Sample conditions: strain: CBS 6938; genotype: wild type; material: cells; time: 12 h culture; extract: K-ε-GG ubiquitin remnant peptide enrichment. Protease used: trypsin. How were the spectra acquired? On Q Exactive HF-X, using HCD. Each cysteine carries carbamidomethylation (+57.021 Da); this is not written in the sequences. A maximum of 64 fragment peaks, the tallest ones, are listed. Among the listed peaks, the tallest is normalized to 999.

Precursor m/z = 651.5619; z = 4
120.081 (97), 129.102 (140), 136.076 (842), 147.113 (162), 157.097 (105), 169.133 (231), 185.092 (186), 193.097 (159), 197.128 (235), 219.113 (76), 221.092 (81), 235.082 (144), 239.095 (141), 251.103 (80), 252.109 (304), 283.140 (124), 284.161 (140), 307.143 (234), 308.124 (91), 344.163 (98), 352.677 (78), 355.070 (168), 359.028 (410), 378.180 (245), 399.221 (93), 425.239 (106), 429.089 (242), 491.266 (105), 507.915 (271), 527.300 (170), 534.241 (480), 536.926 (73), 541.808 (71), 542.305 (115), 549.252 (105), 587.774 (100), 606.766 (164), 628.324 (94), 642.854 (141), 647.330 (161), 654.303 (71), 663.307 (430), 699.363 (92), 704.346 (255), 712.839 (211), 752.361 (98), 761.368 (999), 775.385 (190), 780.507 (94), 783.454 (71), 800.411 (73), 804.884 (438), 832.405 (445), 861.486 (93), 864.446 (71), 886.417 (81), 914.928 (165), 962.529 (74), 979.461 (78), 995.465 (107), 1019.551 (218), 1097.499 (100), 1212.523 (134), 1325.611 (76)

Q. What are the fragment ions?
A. y1 +K = 147.113; y2 +C = 307.143; y3 +A = 378.180; y4 +I = 491.266; y5 +H = 628.324; y6 +A = 699.363; y7 +T = 800.411; y9 +CH = 1097.499; y9++ = 549.252; y10 +D = 1212.523; y10++ = 606.766; y11 +L = 1325.611; y11++ = 663.307; y12++ +V = 712.839; y13++ +P = 761.368; y13+++ = 507.915; y14++ +S = 804.884; y14+++ = 536.926; y15++ +Y = 886.417; y16++ +G = 914.928; y21+++ = 752.361; b2 +NH = 252.109; b5 +PGQ = 534.241; b6 +I = 647.330; b7 +G = 704.346; b7++ = 352.677; b8 +A = 775.385; b9 +G = 832.405; b10 +Y = 995.465; y1-H2O = 129.102; y11-H2O++ = 654.303; b2-NH3 = 235.082; b7-NH3++ = 344.163; internal-SP-CO = 157.097; internal-PV-CO = 169.133; internal-SP = 185.092; internal-GY-CO = 193.097; internal-PV = 197.128; internal-GY = 221.092; internal-YS = 251.103; internal-PGQ = 283.140; internal-SPV = 284.161; internal-GYS = 308.124; internal-PVLD = 425.239; immonium Y = 136.076

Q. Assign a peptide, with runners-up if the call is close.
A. NHPGQIGAGYSPVLDCHTAHIACK
Certainty: very strong